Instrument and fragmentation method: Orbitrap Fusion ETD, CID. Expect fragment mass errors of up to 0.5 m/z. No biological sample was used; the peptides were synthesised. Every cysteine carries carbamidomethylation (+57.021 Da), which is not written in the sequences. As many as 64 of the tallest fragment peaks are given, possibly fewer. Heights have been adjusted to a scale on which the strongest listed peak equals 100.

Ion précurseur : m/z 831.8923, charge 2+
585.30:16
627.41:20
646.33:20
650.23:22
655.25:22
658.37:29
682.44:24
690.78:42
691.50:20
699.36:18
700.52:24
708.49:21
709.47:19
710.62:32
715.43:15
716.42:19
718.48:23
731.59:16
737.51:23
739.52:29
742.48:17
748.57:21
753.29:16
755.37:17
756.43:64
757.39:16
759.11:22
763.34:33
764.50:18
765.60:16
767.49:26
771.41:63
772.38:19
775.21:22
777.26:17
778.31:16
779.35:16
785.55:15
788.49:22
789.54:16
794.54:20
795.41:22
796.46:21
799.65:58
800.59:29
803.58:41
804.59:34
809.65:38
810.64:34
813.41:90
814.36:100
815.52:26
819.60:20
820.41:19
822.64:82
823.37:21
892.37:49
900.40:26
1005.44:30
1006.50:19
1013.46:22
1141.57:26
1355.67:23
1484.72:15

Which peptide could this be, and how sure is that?
DSKVEVIELQDVEC
How sure: 0.90

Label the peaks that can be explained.
650.23 -> y5, 658.37 -> b6, 763.34 -> y6, 764.50 -> y6 iso1, 771.41 -> b7, 772.38 -> b7 iso1, 822.64 -> p-H2O^2, 892.37 -> y7, 900.40 -> b8, 1005.44 -> y8, 1006.50 -> y8 iso1, 1013.46 -> b9, 1141.57 -> b10, 1355.67 -> b12, 1484.72 -> b13

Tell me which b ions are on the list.
b6, b7, b8, b9, b10, b12 and b13.

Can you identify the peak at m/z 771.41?
The peak at m/z 771.41 is b7: the first 7 residues (DSKVEVI), charge 1+.

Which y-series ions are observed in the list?
y5, y6, y7 and y8.